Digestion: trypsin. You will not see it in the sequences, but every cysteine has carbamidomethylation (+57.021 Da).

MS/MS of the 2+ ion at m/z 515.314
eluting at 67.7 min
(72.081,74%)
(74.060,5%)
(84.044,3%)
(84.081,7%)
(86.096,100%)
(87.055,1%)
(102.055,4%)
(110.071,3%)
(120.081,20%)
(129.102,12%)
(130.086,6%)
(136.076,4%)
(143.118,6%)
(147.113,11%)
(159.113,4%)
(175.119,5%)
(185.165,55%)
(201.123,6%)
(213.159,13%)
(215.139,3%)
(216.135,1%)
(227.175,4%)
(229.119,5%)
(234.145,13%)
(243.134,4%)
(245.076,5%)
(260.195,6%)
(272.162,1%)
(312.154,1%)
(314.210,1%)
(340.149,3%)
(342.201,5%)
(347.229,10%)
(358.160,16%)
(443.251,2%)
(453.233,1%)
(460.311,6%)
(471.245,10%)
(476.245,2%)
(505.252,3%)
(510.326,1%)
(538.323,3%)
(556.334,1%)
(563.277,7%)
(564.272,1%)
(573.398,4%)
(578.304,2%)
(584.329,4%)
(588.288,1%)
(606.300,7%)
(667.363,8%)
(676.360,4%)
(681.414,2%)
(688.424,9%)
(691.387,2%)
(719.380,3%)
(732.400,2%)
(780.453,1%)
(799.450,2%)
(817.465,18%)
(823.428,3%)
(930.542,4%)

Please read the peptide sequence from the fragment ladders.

The precursor ion (m/z 515.314, charge 2+) has a neutral mass of 1028.613 Da.

Take water plus a proton (19.018) as the start and read the y series from the C-terminus:
y1 147.113: +128.095 = K
y2 234.145: +87.032 = S
y3 347.229: +113.084 = L/I
y4 460.311: +113.082 = L/I
y5 573.398: +113.087 = L/I
y6 688.424: +115.026 = D
y7 817.465: +129.041 = E
y8 930.542: +113.077 = L/I
Between the last y ion and the whole peptide (MH+): 99.08 = V

b ladder from the N-terminus, baseline proton = 1.007:
b2 213.159: +212.152 = a gap that fits L/I + V (order open)
b3 342.201: +129.042 = E

The matching sequence is VLEDILISK, which has a calculated mass of 1028.612 Da. Telling L from I takes more than these masses.

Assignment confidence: confident
Peak assignments:
m/z 72.081: imm V
m/z 84.044: imm E-18
m/z 84.081: imm K-17
m/z 86.096: imm L/I
m/z 102.055: imm E
m/z 129.102: y1-18
m/z 130.086: y1-17
m/z 147.113: y1
m/z 185.165: a2
m/z 201.123: internal-IS
m/z 213.159: b2
m/z 215.139: internal-LE-28
m/z 216.135: y2-18
m/z 227.175: internal-IL
m/z 229.119: internal-DI
m/z 234.145: y2
m/z 243.134: internal-LE
m/z 245.076: internal-ED
m/z 314.210: a3
m/z 340.149: internal-LED-18
m/z 342.201: b3
m/z 347.229: y3
m/z 358.160: internal-LED
m/z 460.311: y4
m/z 471.245: internal-LEDI
m/z 573.398: y5
m/z 688.424: y6
m/z 799.450: y7-18
m/z 817.465: y7
m/z 930.542: y8